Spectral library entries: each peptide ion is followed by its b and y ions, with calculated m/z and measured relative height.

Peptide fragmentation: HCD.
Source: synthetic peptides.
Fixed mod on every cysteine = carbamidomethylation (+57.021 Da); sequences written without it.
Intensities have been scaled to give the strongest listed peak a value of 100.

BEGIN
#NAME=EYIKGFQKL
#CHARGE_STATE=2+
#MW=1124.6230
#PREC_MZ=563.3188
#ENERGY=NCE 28
293.113|100 = b2
720.440|91 = y6
592.345|81 = y5
833.524|74 = y7
260.197|72 = y2
866.441|49 = b7
497.771|46 = b8++
498.797|27 = y8++
417.266|20 = y7++
132.102|18 = y1
738.382|17 = b6
406.197|16 = b3
360.724|11 = y6++
388.255|7 = y3
591.314|5 = b5
534.292|5 = b4
END

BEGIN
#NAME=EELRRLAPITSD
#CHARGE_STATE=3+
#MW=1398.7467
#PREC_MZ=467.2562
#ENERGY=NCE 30
590.346|100 = b10++
539.822|89 = b9++
221.077|81 = y2
134.045|74 = y1
633.862|66 = b11++
434.754|39 = b7++
483.280|19 = b8++
322.124|6 = y3
342.693|2 = b5++
264.642|2 = b4++
END

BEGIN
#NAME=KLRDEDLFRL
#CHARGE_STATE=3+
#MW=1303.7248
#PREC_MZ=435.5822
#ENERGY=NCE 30
588.822|100 = y9++
435.271|42 = y3
532.280|39 = y8++
548.355|18 = y4
379.196|12 = b6++
257.161|6 = b4++
288.203|6 = y2
663.382|5 = y5
132.102|4 = y1
792.425|4 = y6
274.681|3 = y4++
321.682|2 = b5++
513.314|2 = b4
757.384|1 = b6
907.452|1 = y7
218.139|1 = y3++
509.272|1 = b8++
642.357|1 = b5
199.647|1 = b3++
587.322|1 = b9++
242.186|1 = b2
398.287|1 = b3
870.468|1 = b7
332.195|1 = y5++
END